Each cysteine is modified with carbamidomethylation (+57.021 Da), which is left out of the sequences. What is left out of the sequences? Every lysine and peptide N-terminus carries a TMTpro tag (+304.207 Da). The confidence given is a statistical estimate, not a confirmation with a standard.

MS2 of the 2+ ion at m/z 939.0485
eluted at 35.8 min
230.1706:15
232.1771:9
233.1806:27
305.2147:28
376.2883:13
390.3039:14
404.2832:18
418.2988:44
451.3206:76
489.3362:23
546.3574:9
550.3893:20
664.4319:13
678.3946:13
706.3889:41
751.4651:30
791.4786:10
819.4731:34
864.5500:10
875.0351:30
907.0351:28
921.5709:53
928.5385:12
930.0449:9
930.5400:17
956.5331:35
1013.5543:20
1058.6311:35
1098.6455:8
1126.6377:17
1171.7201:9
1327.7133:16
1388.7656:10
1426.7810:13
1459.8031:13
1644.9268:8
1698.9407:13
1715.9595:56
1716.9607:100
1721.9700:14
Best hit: LAGCIHGLSNVK
Estimated confidence: 99%
Molecular formula: C70[13C]14H143N19[15N]4O22S | Monoisotopic mass: 1876.0850 Da | Bond coverage: 11 of 11 | Protein: Isocitrate dehydrogenase [NADP], mitochondrial (IDH2, P48735) | Residues: 415-426 | Protein's organism: Homo sapiens | Precursor neutral mass: 1876.082 Da | Cleavage: one end was not made by the enzyme | Order not fixed by the main ion series: none
Ions assigned:
230.1706:15 = n/a
232.1771:9 = n/a
233.1806:27 = n/a
305.2147:28 = cleaved tag
376.2883:13 = n/a
390.3039:14 = a(1)
404.2832:18 = n/a
418.2988:44 = b(1)
451.3206:76 = y(1)
489.3362:23 = b(2)
546.3574:9 = b(3)
550.3893:20 = y(2)
664.4319:13 = y(3)
678.3946:13 = a(4)
706.3889:41 = b(4)
751.4651:30 = y(4)
791.4786:10 = a(5)
819.4731:34 = b(5)
864.5500:10 = y(5)
875.0351:30 = n/a
907.0351:28 = n/a
921.5709:53 = y(6)
928.5385:12 = a(6)
930.0449:9 = p-H2O++
930.5400:17 = p-NH3++
956.5331:35 = b(6)
1013.5543:20 = b(7)
1058.6311:35 = y(7)
1098.6455:8 = a(8)
1126.6377:17 = b(8)
1171.7201:9 = y(8)
1327.7133:16 = b(10)
1388.7656:10 = y(10)
1426.7810:13 = b(11)
1459.8031:13 = y(11)
1644.9268:8 = n/a
1698.9407:13 = n/a
1715.9595:56 = n/a
1716.9607:100 = n/a
1721.9700:14 = n/a

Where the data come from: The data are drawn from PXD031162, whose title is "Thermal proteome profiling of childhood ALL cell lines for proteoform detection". The sample originates from Homo sapiens. Sample details: material: cells; health: childhood B cell precursor acute lymphoblastic leukemia; extract: soluble protein after heat treatment; fraction: 57. The digest was prepared with trypsin. Spectra were recorded on Q Exactive HF using HCD fragmentation.